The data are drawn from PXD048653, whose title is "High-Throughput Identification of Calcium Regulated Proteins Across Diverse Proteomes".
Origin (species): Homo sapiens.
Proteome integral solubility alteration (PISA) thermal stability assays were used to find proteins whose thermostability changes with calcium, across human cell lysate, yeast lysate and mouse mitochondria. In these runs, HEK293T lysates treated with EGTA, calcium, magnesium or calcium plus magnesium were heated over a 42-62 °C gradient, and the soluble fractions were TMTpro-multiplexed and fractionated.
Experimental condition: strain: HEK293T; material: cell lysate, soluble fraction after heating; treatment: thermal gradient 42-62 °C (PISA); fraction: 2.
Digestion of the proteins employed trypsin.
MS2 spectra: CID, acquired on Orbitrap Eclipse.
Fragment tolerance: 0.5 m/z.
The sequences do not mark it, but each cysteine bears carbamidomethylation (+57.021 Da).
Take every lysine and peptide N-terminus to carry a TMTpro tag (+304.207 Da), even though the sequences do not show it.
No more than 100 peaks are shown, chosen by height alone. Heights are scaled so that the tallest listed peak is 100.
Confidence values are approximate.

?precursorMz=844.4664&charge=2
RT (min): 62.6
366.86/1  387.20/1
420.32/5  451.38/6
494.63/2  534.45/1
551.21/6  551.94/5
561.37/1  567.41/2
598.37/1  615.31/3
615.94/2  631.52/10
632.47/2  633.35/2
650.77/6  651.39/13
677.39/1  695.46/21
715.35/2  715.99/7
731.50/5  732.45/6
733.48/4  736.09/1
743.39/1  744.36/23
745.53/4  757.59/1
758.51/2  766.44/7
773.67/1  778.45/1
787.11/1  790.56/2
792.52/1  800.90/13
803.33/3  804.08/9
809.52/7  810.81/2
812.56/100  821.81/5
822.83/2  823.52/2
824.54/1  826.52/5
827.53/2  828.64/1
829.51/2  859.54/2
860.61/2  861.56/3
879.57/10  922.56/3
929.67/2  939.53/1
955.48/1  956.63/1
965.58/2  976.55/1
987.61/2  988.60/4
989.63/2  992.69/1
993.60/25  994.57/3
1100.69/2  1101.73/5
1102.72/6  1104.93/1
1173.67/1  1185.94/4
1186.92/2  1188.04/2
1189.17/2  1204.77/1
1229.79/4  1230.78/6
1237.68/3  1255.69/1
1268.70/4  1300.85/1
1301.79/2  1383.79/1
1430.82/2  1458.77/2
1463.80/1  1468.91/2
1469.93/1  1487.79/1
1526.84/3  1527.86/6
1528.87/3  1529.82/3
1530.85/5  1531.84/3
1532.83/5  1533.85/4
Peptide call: DFQALNPM[Oxidation]K, probability 99%
Elemental formula: C63[13C]14H124N14[15N]4O21S
Calculated monoisotopic mass: 1686.9260 Da
Error: -4.6 ppm
Share of listed intensity explained: 20%
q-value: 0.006
Protein match: Maleylacetoacetate isomerase (GSTZ1, O43708)
Residues the ladder does not order: Q3-A4, N6-M8
Annotated peaks: b1 420.32, y1 451.38, b2 567.41, b3 or y3 695.46, b4 766.44, y4 809.52, b5-H2O 861.56, b5 879.57, y5 922.56, y6 or b6 993.60, b8 1237.68, y8 1268.70